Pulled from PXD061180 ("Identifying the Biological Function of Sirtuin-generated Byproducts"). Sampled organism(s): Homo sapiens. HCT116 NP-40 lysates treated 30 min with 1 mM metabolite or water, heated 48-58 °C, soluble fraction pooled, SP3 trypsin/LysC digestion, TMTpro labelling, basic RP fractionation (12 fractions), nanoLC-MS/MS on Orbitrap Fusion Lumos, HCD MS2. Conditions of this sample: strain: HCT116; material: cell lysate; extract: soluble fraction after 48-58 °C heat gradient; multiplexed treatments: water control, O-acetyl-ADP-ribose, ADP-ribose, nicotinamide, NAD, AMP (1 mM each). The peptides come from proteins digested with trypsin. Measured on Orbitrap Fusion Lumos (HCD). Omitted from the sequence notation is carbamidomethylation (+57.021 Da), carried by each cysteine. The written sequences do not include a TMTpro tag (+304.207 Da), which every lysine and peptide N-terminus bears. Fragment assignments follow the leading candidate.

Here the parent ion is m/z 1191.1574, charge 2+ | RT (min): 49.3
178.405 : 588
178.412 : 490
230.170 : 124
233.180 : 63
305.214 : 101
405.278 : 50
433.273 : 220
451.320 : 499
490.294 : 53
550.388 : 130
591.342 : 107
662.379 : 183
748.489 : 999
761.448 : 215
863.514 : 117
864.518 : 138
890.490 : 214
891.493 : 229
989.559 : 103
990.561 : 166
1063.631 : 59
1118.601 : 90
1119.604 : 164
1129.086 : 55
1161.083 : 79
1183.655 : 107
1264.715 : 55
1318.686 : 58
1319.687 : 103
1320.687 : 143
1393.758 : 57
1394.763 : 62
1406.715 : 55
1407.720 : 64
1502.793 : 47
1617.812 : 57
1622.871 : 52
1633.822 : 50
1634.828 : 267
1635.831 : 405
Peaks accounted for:
ion	m/z
y1	451.320
y2	550.388
y4	748.489
y5	863.514
y7	1063.631
b1	433.273
b2	490.294
b3	591.342
b4	662.379
b5	761.448
b6	890.490
b7	989.559
b8	1118.601
b10	1318.686
b13	1633.822
a1	405.278
tag ion	305.214
b6 isotope	891.493
Proposed peptide: QGTAVEVEAESLDPTVK
Conf.: 0.99
Chemical formula: C91[13C]14H175N21[15N]4O36
Precursor mass error: +0.8 ppm
Share of listed intensity explained: 51%
Backbone bonds with an ion: 13 of 16
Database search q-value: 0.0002
From protein: Nuclear autoantigenic sperm protein (NASP, P49321)
Location: 289-305
Organism: Homo sapiens
Neutral mass: 2380.300 Da
Order taken from the database: A9-E10, S11-L12, P14-T15